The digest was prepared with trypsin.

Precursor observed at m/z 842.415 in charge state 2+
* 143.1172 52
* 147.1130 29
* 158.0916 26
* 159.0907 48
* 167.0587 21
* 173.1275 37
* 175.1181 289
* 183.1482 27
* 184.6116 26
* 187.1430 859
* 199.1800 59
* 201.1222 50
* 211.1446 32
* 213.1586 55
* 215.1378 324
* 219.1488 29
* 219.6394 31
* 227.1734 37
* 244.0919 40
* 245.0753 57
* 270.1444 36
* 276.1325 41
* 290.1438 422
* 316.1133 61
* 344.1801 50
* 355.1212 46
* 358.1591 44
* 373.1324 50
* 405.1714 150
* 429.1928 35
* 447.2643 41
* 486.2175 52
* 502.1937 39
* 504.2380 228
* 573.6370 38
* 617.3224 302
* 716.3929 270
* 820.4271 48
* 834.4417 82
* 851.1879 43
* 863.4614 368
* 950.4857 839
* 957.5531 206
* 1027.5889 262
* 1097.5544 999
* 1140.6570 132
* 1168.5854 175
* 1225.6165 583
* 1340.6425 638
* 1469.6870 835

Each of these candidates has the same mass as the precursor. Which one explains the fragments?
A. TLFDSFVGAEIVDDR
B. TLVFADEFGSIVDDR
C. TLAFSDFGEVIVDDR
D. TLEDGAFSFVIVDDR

Pick D, TLEDGAFSFVIVDDR. The b and y ion matches total 7 for A, 7 for B, 8 for C and 15 for D.

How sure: very strong, 99%
Assigned peaks: y1 +R at 175.1181, y2 +D at 290.1438, y3 +D at 405.1714, y4 +V at 504.2380, y5 +I at 617.3224, y6 +V at 716.3929, y7 +F at 863.4614, y8 +S at 950.4857, y9 +F at 1097.5544, y10 +A at 1168.5854, y11 +G at 1225.6165, y12 +D at 1340.6425, y13 +E at 1469.6870, b2 +TL at 215.1378, b3 +E at 344.1801, y1-NH3 at 158.0916, a2 at 187.1430, int. VI at 213.1586, int. DGA at 244.0919, int. ED at 245.0753, int. GAF at 276.1325, int. LED at 358.1591, int. EDGA at 373.1324